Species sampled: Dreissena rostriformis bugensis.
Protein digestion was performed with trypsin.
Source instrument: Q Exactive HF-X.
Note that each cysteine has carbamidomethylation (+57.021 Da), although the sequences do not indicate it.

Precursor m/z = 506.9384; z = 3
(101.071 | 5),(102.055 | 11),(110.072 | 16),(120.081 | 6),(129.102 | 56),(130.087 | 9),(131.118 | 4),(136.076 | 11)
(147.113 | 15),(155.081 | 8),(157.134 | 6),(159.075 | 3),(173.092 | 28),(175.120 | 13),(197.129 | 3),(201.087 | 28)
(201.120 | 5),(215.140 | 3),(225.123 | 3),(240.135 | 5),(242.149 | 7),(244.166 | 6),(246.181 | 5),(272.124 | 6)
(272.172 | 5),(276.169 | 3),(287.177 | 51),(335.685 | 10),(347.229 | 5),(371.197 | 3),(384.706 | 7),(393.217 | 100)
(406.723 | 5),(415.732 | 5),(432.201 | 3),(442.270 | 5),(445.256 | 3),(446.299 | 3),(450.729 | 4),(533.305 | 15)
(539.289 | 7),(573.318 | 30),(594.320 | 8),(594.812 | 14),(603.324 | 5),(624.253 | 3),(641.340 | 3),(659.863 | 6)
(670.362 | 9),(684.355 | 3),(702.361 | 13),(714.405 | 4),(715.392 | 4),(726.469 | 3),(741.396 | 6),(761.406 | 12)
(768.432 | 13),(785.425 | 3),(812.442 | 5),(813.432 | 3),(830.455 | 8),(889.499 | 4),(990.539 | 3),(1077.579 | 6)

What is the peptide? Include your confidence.
AEIQSTKGEEVTVK
Confidence: near certain

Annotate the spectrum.
129.102 is y1-H2O, 173.092 is a2, 201.087 is b2, 147.113 is y1, 594.812 is y11-NH3++, 761.406 is y7, 102.055 is imm. E, 130.087 is y1-NH3, 594.320 is y11-H2O++, 539.289 is y10++, 1077.579 is y10, 659.863 is y12++, 246.181 is y2, 603.324 is y11++, 101.071 is imm. Q, 347.229 is y3, 889.499 is y8, 445.256 is y8++, 371.197 is b7-NH3++, 215.140 is y4-NH3++, 990.539 is y9, 446.299 is y4